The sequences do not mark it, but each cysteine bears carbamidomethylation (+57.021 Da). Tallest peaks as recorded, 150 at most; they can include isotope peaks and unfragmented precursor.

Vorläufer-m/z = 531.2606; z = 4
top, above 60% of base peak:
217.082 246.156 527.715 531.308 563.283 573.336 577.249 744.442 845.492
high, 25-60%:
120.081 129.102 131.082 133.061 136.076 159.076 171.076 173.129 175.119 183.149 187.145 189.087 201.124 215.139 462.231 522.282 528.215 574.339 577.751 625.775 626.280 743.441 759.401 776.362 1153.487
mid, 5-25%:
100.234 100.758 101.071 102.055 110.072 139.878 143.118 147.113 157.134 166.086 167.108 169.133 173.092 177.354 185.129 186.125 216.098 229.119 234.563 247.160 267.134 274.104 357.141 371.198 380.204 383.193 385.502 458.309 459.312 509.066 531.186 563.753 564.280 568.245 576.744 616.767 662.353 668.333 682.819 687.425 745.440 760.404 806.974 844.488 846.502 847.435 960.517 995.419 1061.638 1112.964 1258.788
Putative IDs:
#1 SAEDYHVHDVPIPVTTDAR: high
Chemical formula: C92H140N26O32
Calculated monoisotopic mass: 2121.0127 Da
Error: +0.3 ppm
Share of listed intensity explained: 36%
Cleavages seen: 10 of 18
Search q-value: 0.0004
From protein: Helicase ATP-binding domain-containing protein (Rv2024c, O53470)
Location: 260-278
What each peak is:
  102.06 Imm-E
  110.07 Imm-H
  131.08 a2
  136.08 Imm-Y
  159.08 b2
  175.12 y1
  246.16 y2
  247.16 y2 isotope
  371.20 y7-H2O++
  380.20 y7++
  462.23 y4
  527.72 b9++
  528.22 b9++ isotope
  563.28 y5
  568.25 b10-H2O++
  577.25 b10++
  577.75 b10++ isotope
  616.77 b11-H2O++
  625.78 b11++
  626.28 b11++ isotope
  662.35 y6
  759.40 y7
  760.40 y7 isotope
  1153.49 b10

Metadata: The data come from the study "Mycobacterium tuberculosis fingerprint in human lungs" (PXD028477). The study's record names Homo sapiens and Mycobacterium tuberculosis H37Rv. Sample details: material: exhaled breath condensate; extract: total protein, trypsin digest. The digesting enzyme was trypsin. Recorded on Q Exactive HF-X.